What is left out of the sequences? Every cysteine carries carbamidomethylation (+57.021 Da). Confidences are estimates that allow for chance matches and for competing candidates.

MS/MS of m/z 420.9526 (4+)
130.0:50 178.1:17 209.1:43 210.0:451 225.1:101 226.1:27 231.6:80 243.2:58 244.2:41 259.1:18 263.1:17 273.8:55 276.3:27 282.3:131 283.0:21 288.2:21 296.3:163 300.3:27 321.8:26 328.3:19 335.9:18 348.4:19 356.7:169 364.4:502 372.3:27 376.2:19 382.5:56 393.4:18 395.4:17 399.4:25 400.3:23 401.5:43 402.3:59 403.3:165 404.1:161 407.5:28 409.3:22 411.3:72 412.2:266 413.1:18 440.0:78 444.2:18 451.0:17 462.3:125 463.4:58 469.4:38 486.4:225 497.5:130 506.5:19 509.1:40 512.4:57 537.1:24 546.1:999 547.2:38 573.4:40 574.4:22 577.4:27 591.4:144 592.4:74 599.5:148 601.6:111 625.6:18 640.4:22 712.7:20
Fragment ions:
| m/z | ion |
|---|---|
| 497.5 | y9²⁺ |
| 546.1 | y10²⁺ +P |
| 364.4 | y10³⁺ |
| 276.3 | b2 +KF |
| 462.3 | b3 +W |
| 231.6 | b3²⁺ |
| 591.4 | b4 +E |
| 296.3 | b4²⁺ |
| 412.2 | b10³⁺ |
| 601.6 | y11-H2O²⁺ or y11-NH3²⁺ |
| 592.4 | b4 isotope |
Call: KFWEPDDSTKDGQK
Confidence in the match: confident, 99%
Also possible: n/a
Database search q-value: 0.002
Source protein: Pumilio homolog 2 (PUM2, Q8TB72)
Position in protein: 23-36
Observed mass: 1679.781 Da
Order not fixed by the main ion series: K1-F2, D6-K10, D11-K14

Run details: Taxon: Homo sapiens. Recorded for this sample: extract: FLAG immunoprecipitate. The digestion used trypsin. The measurements were made on LTQ Orbitrap XL. Fragments were measured at unit resolution, so match them within 0.5 m/z.